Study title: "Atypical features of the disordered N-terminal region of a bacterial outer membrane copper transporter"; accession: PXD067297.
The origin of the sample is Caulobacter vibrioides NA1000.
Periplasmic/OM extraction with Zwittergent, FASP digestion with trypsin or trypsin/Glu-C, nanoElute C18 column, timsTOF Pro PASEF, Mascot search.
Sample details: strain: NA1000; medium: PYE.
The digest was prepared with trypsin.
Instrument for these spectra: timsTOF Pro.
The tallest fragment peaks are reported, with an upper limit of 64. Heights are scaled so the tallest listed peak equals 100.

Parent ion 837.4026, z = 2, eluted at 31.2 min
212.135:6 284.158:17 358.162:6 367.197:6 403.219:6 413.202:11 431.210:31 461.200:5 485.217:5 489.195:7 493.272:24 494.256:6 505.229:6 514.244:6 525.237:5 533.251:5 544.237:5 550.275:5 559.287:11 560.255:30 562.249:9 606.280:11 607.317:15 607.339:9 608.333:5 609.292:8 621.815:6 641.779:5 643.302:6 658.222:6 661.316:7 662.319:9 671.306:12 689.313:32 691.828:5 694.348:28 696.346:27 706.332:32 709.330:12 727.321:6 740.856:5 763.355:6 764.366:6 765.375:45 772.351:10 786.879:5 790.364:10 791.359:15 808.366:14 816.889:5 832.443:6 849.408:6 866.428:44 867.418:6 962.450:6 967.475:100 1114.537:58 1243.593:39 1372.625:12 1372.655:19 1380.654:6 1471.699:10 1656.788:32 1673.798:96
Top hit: TTVEQ(+0.98)FTTASNQAFK (0.99)
Theoretical neutral mass: 1672.7944 Da
Matched intensity: 63%
Bond coverage: 11 of 14
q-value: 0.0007
Protein match: PHB granule-associated protein, phasin2 (CCNA_02242, A0A0H3CBK2)
Measured neutral mass: 1672.791 Da
Order taken from the database: Q12-K15
Fragment ions: 493.27 y4, 607.32 y5, 694.35 y6, 765.38 y7, 866.43 y8, 967.48 y9, 1114.54 y10, 1243.59 y11, 1372.63 y12, 1471.70 y13, 786.88 y14^2+, 431.21 b4, 560.26 b5, 808.37 b7, 849.41 y8-NH3, 284.16 b3-H2O, 413.20 b4-H2O, 689.31 b6-H2O, 790.36 b7-H2O, 962.45 b9-H2O, 403.22 a4, 1673.80 precursor, 505.23 internal-VEQ(+0.98)F